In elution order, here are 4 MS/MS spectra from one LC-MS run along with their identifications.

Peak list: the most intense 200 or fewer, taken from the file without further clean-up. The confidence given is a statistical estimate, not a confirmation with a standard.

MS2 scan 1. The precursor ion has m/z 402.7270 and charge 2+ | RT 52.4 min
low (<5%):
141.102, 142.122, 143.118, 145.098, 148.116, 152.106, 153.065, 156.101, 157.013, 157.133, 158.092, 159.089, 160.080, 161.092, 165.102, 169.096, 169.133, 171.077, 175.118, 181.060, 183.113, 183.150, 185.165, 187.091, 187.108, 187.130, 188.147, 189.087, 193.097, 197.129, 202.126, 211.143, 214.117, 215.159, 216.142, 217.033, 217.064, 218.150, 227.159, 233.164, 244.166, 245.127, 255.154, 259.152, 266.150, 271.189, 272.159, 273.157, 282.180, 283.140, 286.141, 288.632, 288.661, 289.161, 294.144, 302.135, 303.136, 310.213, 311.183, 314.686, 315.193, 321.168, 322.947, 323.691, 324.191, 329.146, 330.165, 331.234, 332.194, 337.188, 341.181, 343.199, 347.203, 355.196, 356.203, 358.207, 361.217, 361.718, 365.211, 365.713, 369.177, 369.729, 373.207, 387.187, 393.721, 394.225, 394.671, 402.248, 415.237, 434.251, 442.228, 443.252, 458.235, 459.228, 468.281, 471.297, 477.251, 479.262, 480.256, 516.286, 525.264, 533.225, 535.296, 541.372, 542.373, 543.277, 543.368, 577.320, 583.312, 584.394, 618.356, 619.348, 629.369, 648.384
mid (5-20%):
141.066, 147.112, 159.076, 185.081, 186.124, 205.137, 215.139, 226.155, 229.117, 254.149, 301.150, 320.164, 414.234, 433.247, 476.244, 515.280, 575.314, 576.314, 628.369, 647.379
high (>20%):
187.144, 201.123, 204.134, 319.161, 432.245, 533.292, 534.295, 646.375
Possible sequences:
  GTITIN[+0.9840]GK, 0.99
Modified residues: deamidation on N6
Calculated mass: 803.4389 Da
Explained intensity: 79%
Bond coverage: 6 of 7
Annotated peaks: 533.292 y5; 319.161 y3; 204.134 y2; 432.245 y4; 646.375 y6; 187.144 internal TI-CO; 534.295 y5 isotope; 201.123 internal IN[+0.9840]-CO; 215.139 internal TI; 647.379 y6 isotope; 320.164 y3 isotope; 159.076 b2; 254.149 b3-H2O; 301.150 y3-H2O; 147.112 y1; 515.280 y5-H2O; 433.247 y4 isotope; 229.117 internal IN[+0.9840]; 186.124 y2-H2O; 141.066 b2-H2O; 414.234 y4-H2O; 205.137 y2 isotope; 628.369 y6-H2O; 197.129 internal TI-H2O; 330.165 internal TIN[+0.9840]; 355.196 b4-H2O; 188.147 internal TI-CO isotope; 535.296 y5 2nd isotope; 187.108 y2-NH3; 302.135 y3-NH3; 648.384 y6 2nd isotope; 516.286 y5-H2O isotope; 244.166 a3; 629.369 y6-H2O isotope; 393.721 p-H2O^2; 394.225 p-H2O^2 isotope; 365.211 y7-H2O^2; 216.142 internal TI isotope; 255.154 b3-H2O isotope; 314.686 y6-H2O^2; 202.126 internal IN[+0.9840]-CO isotope; 387.187 internal TIN[+0.9840]G; 373.207 b4; 443.252 internal ITIN[+0.9840]; 286.141 internal IN[+0.9840]G; 434.251 y4 2nd isotope; 583.312 b6-H2O; 415.237 y4-H2O isotope; 303.136 y3-NH3 isotope; 468.281 b5-H2O; 365.713 y7-H2O^2 isotope; 272.159 b3; 321.168 y3 2nd isotope; 160.080 b2 isotope; 323.691 y6^2; 148.116 y1 isotope

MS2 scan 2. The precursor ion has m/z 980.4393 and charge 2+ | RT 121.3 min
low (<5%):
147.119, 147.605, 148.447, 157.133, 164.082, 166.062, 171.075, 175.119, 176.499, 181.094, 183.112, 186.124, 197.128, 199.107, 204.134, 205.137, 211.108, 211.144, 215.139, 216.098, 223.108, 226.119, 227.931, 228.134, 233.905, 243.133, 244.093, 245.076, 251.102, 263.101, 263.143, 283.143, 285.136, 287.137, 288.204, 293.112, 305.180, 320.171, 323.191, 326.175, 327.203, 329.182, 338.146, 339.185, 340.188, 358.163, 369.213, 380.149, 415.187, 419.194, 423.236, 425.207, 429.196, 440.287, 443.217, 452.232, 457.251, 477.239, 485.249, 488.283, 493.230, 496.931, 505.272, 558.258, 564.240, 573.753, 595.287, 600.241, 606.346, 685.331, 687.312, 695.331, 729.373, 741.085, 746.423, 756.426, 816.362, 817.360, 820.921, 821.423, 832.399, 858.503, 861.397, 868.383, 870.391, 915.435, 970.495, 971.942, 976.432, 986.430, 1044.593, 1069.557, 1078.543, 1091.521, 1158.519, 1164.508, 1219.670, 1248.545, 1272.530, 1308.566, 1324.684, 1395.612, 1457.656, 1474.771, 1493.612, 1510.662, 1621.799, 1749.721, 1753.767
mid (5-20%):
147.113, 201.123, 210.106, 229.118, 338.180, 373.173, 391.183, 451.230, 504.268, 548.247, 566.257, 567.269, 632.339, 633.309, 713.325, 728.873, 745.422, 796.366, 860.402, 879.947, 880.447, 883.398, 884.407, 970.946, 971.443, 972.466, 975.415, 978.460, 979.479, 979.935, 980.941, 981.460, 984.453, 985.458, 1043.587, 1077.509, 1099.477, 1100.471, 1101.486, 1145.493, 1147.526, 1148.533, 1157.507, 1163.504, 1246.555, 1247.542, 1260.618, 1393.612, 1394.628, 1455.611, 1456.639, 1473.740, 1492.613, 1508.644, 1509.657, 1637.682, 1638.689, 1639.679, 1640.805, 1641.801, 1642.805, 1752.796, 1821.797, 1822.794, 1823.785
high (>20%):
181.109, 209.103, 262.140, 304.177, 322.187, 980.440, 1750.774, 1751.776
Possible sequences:
  HAIEDFFDTSYELEDK with an M+1 precursor, 0.99
Modified residues: none
Calculated mass: 1957.8582 Da
Explained intensity: 62%
Bond coverage: 15 of 15
Annotated peaks: 209.103 b2; 980.440 p^2 isotope; 181.109 a2; 304.177 b3-H2O; 262.140 y2; 1750.774 y14; 1751.776 y14 isotope; 322.187 b3; 566.257 b5; 1637.682 y13; 979.935 p^2; 504.268 y4; 1638.689 y13 isotope; 980.941 p^2 2nd isotope; 984.453 y8; 451.230 b4; 633.309 y5; 1100.471 y9 isotope; 713.325 b6; 147.113 y1; 975.415 b8; 796.366 y6; 883.398 y7; 985.458 y8 isotope; 373.173 y3-H2O; 971.443 p-H2O^2 isotope; 1455.611 b12; 1099.477 y9; 1246.555 y10; 1393.612 y11; 1508.644 y12; 1639.679 y13 2nd isotope; 1145.493 b10-H2O; 210.106 b2 isotope; 391.183 y3; 1822.794 y15 isotope; 1509.657 y12 isotope; 970.946 p-H2O^2; 860.402 b7; 1821.797 y15; 1823.785 y15 2nd isotope; 548.247 b5-H2O; 1163.504 b10; 884.407 y7 isotope; 1510.662 y12 2nd isotope; 1308.566 b11-H2O; 685.331 a6; 505.272 y4 isotope; 243.133 internal IE; 832.399 a7; 305.180 b3-H2O isotope; 1164.508 b10 isotope; 971.942 p-H2O^2 2nd isotope; 452.232 b4 isotope; 293.112 internal YE; 215.139 internal IE-CO; 223.108 internal SY-CO; 429.196 internal AIED; 323.191 b3 isotope; 263.143 y2 isotope; 423.236 a4; 358.163 internal IED; 245.076 internal ED; 211.108 b2 2nd isotope; 251.102 internal SY; 263.101 internal DF; 493.230 internal SYEL

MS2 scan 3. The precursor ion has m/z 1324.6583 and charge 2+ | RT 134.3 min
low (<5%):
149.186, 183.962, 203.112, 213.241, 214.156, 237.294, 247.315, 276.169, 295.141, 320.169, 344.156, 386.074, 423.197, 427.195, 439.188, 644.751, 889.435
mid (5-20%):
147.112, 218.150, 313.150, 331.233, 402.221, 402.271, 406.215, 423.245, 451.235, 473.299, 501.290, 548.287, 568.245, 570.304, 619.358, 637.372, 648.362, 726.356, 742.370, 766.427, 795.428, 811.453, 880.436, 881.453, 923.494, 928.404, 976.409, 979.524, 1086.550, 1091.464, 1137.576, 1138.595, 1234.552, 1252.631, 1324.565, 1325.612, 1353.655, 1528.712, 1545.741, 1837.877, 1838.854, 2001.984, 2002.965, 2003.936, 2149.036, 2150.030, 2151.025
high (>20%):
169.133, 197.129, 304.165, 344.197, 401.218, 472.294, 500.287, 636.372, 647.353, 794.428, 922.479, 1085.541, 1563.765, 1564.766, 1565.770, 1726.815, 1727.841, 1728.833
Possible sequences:
  PVFGVFFQYPNTNGTVEDYAAIAK, 0.99
Modified residues: none
Calculated mass: 2647.2959 Da
Explained intensity: 77%
Bond coverage: 16 of 23
Annotated peaks: 1564.766 y15 isotope; 1563.765 y15; 401.218 b4; 500.287 b5; 647.353 b6; 1085.541 b9; 922.479 b8; 472.294 a5; 1726.815 y16; 1565.770 y15 2nd isotope; 169.133 a2; 197.129 b2; 304.165 internal VFG; 344.197 b3; 636.372 y6; 794.428 b7; 619.358 a6; 1086.550 b9 isotope; 501.290 b5 isotope; 451.235 internal FGVF; 402.221 b4 isotope; 880.436 y8; 1837.877 y17-NH3; 766.427 a7; 2150.030 y19 isotope; 795.428 b7 isotope; 218.150 y2; 1137.576 y11; 648.362 b6 isotope; 1545.741 y15-H2O; 2001.984 y18; 2151.025 y19 2nd isotope; 402.271 y4; 331.233 y3; 2149.036 y19; 313.150 internal PNT; 473.299 a5 isotope; 147.112 y1; 637.372 y6 isotope; 979.524 y9; 295.141 internal PNT-H2O; 427.195 internal PNTN

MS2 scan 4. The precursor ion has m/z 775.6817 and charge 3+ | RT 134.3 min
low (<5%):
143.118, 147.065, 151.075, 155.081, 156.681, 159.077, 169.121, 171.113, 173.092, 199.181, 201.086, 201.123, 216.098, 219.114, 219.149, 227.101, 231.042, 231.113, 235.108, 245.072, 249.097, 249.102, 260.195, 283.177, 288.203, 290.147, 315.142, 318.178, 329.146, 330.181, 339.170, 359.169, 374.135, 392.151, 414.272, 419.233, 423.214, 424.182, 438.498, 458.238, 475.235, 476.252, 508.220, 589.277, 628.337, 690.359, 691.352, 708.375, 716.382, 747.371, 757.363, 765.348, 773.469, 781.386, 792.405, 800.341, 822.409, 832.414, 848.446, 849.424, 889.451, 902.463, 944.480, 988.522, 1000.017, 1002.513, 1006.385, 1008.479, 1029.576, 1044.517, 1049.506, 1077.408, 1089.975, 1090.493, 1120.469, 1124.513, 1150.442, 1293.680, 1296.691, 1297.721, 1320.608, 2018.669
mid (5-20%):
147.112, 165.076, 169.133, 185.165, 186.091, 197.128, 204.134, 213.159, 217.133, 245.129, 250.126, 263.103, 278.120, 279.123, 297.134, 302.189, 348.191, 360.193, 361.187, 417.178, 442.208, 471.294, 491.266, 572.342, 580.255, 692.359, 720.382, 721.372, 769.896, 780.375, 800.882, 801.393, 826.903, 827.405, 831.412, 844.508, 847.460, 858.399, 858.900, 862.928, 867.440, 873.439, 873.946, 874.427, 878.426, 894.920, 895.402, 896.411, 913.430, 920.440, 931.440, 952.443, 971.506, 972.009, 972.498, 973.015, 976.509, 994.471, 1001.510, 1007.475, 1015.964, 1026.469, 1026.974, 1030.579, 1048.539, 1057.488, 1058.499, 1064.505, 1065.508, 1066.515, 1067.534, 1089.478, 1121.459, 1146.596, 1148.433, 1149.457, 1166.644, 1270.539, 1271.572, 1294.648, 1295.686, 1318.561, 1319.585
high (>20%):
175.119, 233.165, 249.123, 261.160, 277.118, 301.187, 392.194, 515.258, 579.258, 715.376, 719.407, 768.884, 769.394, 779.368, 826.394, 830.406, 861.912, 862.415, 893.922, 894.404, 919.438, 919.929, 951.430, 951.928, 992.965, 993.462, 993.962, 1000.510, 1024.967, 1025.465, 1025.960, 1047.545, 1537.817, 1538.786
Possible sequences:
  FEFDADSTAAALGIDSIAM[+15.9949]ADR + a sodium ion in place of a proton (+21.982 Da) (site open), 0.90
Annotated peaks: 249.123 a2; 277.118 b2; 993.462 y20-CH4SO^2 isotope; 992.965 y20-CH4SO^2; 894.404 y8; 1025.465 y20^2 isotope; 1024.967 y20^2; 861.912 y18-CH4SO^2; 175.119 y1; 993.962 y20-CH4SO^2 2nd isotope; 1025.960 y20^2 2nd isotope; 1000.510 y10-CH4SO; 830.406 y8-CH4SO; 951.430 y19^2; 951.928 y19^2 isotope; 919.438 y19-CH4SO^2; 579.258 y5; 862.415 y18-CH4SO^2 isotope; 893.922 y18^2; 779.368 y7; 515.258 y5-CH4SO; 715.376 y7-CH4SO; 826.394 y17-CH4SO^2; 1026.469 y20^2 3rd isotope; 994.471 y20-CH4SO^2 3rd isotope; 1148.433 b11; 895.402 y8 isotope; 858.900 y17^2 isotope; 858.399 y17^2; 1064.505 y10; 1318.561 b13; 1065.508 y10 isotope; 826.903 y17-CH4SO^2 isotope; 831.412 y8-CH4SO isotope; 780.375 y7 isotope; 250.126 a2 isotope; 1001.510 y10-CH4SO isotope; 827.405 y17-CH4SO^2 2nd isotope; 1066.515 y10 2nd isotope; 1007.475 y9; 1057.488 y21-CH4SO^2; 896.411 y8 2nd isotope; 1089.478 y21^2; 361.187 y3; 278.120 b2 isotope; 1015.964 y20-H2O^2; 1089.975 y21^2 isotope; 1008.479 y9 isotope; 716.382 y7-CH4SO isotope; 1006.385 b9; 1077.408 b10; 424.182 b3; 1002.513 y10-CH4SO 2nd isotope; 832.414 y8-CH4SO 2nd isotope; 508.220 y4; 290.147 y2

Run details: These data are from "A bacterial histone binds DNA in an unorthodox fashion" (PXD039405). Recorded for this sample: organism: Bdellovibrio bacteriovorus; material: cells; extract: whole cell extract; method: Q Exactive, HCD, 120 min gradient. Protease used: trypsin. Fragmentation mode: HCD.